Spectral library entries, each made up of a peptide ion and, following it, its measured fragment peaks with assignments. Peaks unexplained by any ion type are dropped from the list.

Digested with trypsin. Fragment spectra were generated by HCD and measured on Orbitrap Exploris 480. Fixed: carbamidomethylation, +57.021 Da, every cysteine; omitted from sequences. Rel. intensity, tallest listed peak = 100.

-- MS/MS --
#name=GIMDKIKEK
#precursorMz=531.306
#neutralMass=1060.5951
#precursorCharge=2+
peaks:
101.107  2 "imm(K)"
102.055  10 "imm(E)"
104.053  28 "imm(M)"
129.102  47 "y1-H2O"
130.087  10 "y1-NH3"
143.118  100 "a2"
147.113  23 "y1"
171.113  30 "b2"
242.186  2 "internal-KI"
244.130  5 "internal-DK"
247.075  4 "internal-MD"
258.145  9 "y2-H2O"
276.156  11 "y2"
302.155  3 "b3"
323.218  2 "y5 2+"
357.213  2 "internal-DKI"
375.169  4 "internal-MDK"
380.733  3 "y6 2+"
386.239  2 "y3-H2O"
404.252  12 "y3"
417.181  5 "b4"
437.248  11 "y7-H2O 2+"
446.253  46 "y7 2+"
458.251  2 "b8 2+"
485.307  2 "internal-DKIK"
488.255  5 "internal-IMDK"
493.790  1 "y8-H2O 2+"
499.328  2 "y4-H2O"
502.795  5 "y8 2+"
517.336  11 "y4"
522.301  24 "precursor-H2O 2+"
545.275  4 "b5"
640.347  3 "b6-H2O"
645.431  16 "y5"
658.361  13 "b6"
742.448  4 "y6-H2O"
743.435  2 "y6-NH3"
760.457  36 "y6"
786.460  4 "b7"
873.484  7 "y7-H2O"
891.497  68 "y7"
897.488  5 "b8-H2O"
915.496  11 "b8"
Probability: 99%

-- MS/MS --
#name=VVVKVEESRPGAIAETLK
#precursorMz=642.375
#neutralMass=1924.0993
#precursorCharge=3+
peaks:
102.055  12 "imm(E)"
129.103  100 "y1-H2O"
130.087  6 "y1-NH3"
147.113  16 "y1"
171.149  17 "a2"
199.144  17 "b2"
260.197  6 "y2"
298.213  3 "b3"
361.245  9 "y3"
513.800  2 "b9 2+"
525.377  2 "b5"
543.305  7 "y15 3+"
571.833  6 "y11 2+"
576.330  12 "y16 3+"
609.353  4 "y17 3+"
636.354  5 "y12 2+"
692.360  2 "y13-NH3 2+"
700.875  12 "y13 2+"
741.404  2 "y14-H2O 2+"
741.896  1 "y14-NH3 2+"
750.408  25 "y14 2+"
782.943  3 "b15 2+"
783.455  3 "b7"
814.457  19 "y15 2+"
824.461  2 "b16-H2O 2+"
833.464  4 "b16 2+"
863.991  22 "y16 2+"
899.520  3 "y9"
913.525  2 "y17 2+"
Probability: 99%

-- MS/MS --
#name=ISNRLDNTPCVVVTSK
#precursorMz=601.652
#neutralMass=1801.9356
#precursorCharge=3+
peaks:
129.103  100 "y1-H2O"
130.087  7 "y1-NH3"
147.113  12 "y1"
173.129  7 "a2"
201.123  9 "b2"
234.145  6 "y2"
335.193  11 "y3"
357.158  5 "internal-PCV"
407.215  5 "b7 2+"
434.263  10 "y4"
445.244  48 "y8 2+"
456.228  8 "internal-PCVV"
457.739  8 "b8 2+"
533.336  14 "y5"
555.297  5 "internal-PCVVV"
595.651  7 "precursor-H2O 3+"
595.977  8 "precursor-NH3 3+"
632.401  15 "y6"
699.381  11 "b6"
792.432  20 "y7"
801.916  5 "y14 2+"
813.424  25 "b7"
836.430  6 "y15-H2O 2+"
836.921  7 "y15-NH3 2+"
845.433  17 "y15 2+"
886.476  11 "a8"
889.482  53 "y8"
896.455  6 "b8-H2O"
914.473  25 "b8"
Probability: 99%